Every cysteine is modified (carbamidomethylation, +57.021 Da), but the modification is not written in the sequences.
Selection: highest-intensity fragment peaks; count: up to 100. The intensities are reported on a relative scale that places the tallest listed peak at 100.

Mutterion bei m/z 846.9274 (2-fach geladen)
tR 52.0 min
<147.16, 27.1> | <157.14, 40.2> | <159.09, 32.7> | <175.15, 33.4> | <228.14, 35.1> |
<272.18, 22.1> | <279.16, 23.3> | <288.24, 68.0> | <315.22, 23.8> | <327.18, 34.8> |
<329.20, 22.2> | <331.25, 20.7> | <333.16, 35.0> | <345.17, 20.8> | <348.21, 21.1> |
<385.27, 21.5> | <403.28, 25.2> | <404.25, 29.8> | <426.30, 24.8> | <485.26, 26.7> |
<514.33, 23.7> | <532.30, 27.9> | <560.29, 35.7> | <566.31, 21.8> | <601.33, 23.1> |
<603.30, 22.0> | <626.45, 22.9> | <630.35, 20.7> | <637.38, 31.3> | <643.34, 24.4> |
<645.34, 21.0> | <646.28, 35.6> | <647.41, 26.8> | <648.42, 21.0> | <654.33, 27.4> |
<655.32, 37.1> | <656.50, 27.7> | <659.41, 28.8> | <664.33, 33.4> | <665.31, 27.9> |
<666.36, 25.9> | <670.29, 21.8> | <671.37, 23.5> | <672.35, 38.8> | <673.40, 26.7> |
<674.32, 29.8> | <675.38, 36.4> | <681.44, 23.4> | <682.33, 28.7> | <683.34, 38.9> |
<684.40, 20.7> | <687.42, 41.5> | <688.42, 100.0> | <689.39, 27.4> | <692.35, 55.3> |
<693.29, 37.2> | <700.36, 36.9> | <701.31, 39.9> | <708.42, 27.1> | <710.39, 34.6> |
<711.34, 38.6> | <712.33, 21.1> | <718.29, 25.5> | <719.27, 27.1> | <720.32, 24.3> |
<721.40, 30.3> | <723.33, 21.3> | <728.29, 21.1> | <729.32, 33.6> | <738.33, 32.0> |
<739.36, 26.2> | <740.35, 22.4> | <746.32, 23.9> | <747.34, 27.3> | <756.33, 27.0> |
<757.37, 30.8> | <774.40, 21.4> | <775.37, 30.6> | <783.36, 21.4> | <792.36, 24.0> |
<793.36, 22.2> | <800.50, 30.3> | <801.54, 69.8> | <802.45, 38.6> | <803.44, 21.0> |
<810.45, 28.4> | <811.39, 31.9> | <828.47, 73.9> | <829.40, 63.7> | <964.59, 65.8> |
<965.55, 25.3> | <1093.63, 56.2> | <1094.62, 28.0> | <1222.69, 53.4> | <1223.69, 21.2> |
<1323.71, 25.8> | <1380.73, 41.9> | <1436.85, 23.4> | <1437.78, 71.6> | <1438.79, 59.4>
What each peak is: y1 +R 175.15, y2 +L 288.24, y3 +N[Deamidated] 403.28, y4 +E 532.30, y6 +GV 688.42, y7 +L 801.54, y8 +Y 964.59, y9 +E 1093.63, y10 +E 1222.69, y11 +T 1323.71, y12 +G 1380.73, y13 +G 1437.78, b2 +GV 157.14, b8 729.32, y3-H2O 385.27, y4-H2O 514.33, y6-NH3 671.37, a3 228.14, y6 13C 689.39, y7 13C 802.45, y8 13C 965.55, y9 13C 1094.62, y10 13C 1223.69, y13 13C 1438.79
Peptide matches:
  GVVGGTEEYLGVEN[Deamidated]LR, 98%
Modifications: deamidation on N14 | Source protein: Acetyl-CoA carboxylase, putative (Tb08.10K10.720, Q57YR7) | Protein's organism: Trypanosoma brucei | Neutral mass: 1691.840 Da

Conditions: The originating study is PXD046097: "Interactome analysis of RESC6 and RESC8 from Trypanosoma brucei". Taxonomy: Trypanosoma brucei. Conditions of this sample: strain: procyclic form 29-13; material: mitochondrial extract; extract: streptavidin pulldown of biotinylated proteins; genotype: parental (no TurboID). Enzyme used for proteolysis: trypsin. Recorded with HCD fragmentation (instrument: Orbitrap Fusion Lumos). The fragment scans are low resolution (about ±0.5 m/z).